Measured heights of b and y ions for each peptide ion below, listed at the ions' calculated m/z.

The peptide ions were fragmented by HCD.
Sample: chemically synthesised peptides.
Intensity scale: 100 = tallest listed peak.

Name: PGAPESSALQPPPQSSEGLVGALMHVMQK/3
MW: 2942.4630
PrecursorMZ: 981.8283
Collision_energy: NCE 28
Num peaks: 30
147.113 2 y1+
226.119 3 b3+
323.171 1 b4+
406.212 5 y3+
452.214 3 b5+
505.280 3 y4+
539.246 2 b6+
557.299 2 y10++
626.278 1 b7+
642.339 7 y5+
642.352 7 y12++
697.315 4 b8+
773.380 3 y6+
793.905 2 y15++
810.399 8 b9+
886.464 4 y7+
906.461 5 y17++
938.458 54 b10+
954.987 14 y18++
957.501 4 y8+
1003.514 100 y19++
1014.522 16 y9+
1035.510 4 b11+
1067.543 4 y20++
1113.591 8 y10+
1124.085 2 y21++
1132.563 2 b12+
1283.696 4 y12+
1359.683 3 y26++
1412.739 2 y13+

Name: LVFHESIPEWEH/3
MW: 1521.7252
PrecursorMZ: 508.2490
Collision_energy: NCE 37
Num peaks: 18
156.077 100 y1+
213.160 11 b2+
313.668 2 b5++
349.151 51 y5++
357.184 1 b6++
360.228 1 b3+
449.209 5 y7++
471.199 36 y3+
497.287 14 b4+
600.241 24 y4+
626.330 22 b5+
655.794 1 y10++
697.294 49 y5+
713.362 37 b6+
810.378 1 y6+
826.446 2 b7+
897.410 2 y7+
1026.453 2 y8+

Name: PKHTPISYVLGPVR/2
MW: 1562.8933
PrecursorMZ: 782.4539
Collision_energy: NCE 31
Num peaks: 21
175.119 7 y1+
226.155 23 b2+
274.187 1 y2+
363.214 8 b3+
371.240 1 y3+
428.262 5 y4+
464.262 18 b4+
541.346 2 y5+
550.827 1 y10++
601.351 2 y11++
640.414 2 y6+
669.880 21 y12++
674.398 1 b6+
733.928 6 y13++
761.430 1 b7+
803.477 4 y7+
890.509 5 y8+
1100.646 100 y10+
1136.646 1 b10+
1201.694 31 y11+
1338.753 12 y12+

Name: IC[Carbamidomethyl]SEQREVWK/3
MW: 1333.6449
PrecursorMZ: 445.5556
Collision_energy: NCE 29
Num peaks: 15
147.113 18 y1+
274.122 5 b2+
333.192 15 y2+
423.235 6 y6++
432.261 2 y3+
452.203 1 b7++
487.756 2 y7++
531.272 46 y8++
561.303 1 y4+
611.288 100 y9++
717.404 2 y5+
845.463 4 y6+
974.505 3 y7+
1002.467 2 b8+
1061.537 2 y8+